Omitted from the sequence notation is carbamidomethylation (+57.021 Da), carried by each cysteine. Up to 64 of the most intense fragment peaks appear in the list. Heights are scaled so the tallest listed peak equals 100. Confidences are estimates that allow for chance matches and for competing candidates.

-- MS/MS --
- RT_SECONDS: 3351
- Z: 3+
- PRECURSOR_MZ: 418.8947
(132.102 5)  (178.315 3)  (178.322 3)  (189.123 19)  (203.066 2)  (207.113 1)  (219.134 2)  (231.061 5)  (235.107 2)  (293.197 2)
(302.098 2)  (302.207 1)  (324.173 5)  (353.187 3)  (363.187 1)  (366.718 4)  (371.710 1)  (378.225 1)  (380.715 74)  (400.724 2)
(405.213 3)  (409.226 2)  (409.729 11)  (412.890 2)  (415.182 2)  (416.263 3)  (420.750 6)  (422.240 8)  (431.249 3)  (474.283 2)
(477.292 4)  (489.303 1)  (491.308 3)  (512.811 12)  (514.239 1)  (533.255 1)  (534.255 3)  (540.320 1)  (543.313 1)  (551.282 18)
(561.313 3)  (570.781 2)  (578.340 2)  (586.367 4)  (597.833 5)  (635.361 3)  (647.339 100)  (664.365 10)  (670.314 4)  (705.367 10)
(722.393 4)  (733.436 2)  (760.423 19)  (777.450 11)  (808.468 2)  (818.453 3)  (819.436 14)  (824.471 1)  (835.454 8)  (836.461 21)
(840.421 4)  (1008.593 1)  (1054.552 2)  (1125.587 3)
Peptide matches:
- DDAITHLGTIAK | very likely, 90%
Matched intensity: 14%
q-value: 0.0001
Measured neutral mass: 1253.662 Da
Peak assignments:
mz,ion
203.066,a2
231.061,b2
302.098,b3
412.890,p-18^3+
415.182,b4
416.263,z4
420.750,y8^2+
477.292,y9^2+
489.303,y5
512.811,y10^2+
533.255,c5
561.313,y11-18^2+
586.367,z6
670.314,c6
824.471,z8
840.421,c8
1008.593,z10
1054.552,c10
1125.587,c11

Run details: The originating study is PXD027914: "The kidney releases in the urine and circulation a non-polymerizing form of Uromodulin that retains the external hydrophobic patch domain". Sample details: organism: Homo sapiens; method: Orbitrap Fusion Lumos, trypsin digest, EThcD. The sample was digested using trypsin. Fragmentation: EThcD.